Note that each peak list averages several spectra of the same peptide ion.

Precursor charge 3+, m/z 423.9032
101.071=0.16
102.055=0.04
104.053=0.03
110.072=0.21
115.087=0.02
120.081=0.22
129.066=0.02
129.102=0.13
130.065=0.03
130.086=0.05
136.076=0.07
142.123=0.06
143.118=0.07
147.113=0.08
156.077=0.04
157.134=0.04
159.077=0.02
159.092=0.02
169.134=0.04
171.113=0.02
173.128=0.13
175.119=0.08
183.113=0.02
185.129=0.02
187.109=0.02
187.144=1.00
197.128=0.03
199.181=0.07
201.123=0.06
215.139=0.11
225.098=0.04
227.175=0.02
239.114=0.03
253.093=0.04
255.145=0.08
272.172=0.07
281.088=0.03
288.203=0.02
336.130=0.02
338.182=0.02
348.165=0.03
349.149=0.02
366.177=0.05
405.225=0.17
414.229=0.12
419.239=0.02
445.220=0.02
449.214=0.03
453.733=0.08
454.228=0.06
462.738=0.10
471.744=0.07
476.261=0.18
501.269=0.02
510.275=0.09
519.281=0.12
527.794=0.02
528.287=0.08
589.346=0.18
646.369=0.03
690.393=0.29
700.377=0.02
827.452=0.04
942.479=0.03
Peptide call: TILN[Deamidated]HTLGFPR, probability 80%; else TIIN[Deamidated]HTLGFPR, probability 15%
Annotation for the first candidate: 110.072 is Imm-H; 120.081 is Imm-F; 143.118 is internal LG-28; 171.113 is internal LG; 175.119 is y1; 187.144 is a2; 197.128 is b2-18; 199.181 is internal IL-28; 215.139 is b2; 225.098 is internal N[Deamidated]H-28; 227.175 is internal IL; 239.114 is internal HT; 253.093 is internal N[Deamidated]H; 255.145 is y2-17; 272.172 is y2; 366.177 is internal LN[Deamidated]H; 405.225 is y7-18^2+; 414.229 is y7^2+; 419.239 is y3; 462.738 is y8-18^2+; 471.744 is y8^2+; 476.261 is y4; 519.281 is y9-18^2+; 528.287 is y9^2+; 589.346 is y5; 690.393 is y6; 827.452 is y7; 942.479 is y8

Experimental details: Organism(s): Escherichia coli. Peptide fragmentation: HCD.